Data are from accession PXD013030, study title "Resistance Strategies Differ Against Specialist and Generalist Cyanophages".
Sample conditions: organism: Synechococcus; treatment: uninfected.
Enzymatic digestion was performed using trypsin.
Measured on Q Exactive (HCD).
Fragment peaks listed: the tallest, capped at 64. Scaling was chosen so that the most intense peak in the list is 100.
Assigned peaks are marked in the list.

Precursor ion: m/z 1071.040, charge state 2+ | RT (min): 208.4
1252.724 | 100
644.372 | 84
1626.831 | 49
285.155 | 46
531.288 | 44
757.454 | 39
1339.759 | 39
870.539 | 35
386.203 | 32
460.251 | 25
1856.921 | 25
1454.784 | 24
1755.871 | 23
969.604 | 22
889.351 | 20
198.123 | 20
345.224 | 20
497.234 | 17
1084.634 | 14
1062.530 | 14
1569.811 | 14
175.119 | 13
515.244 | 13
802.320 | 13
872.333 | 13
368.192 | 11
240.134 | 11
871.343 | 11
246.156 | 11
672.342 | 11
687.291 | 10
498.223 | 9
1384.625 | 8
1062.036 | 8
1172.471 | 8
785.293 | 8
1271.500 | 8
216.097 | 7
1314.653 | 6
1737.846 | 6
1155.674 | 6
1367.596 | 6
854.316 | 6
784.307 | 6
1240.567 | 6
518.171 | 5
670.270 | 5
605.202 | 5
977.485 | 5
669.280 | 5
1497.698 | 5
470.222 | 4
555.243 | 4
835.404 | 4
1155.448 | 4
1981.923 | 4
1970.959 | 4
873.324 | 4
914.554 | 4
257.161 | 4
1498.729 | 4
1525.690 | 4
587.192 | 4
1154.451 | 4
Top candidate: not identified
Neutral mass: 2140.065 Da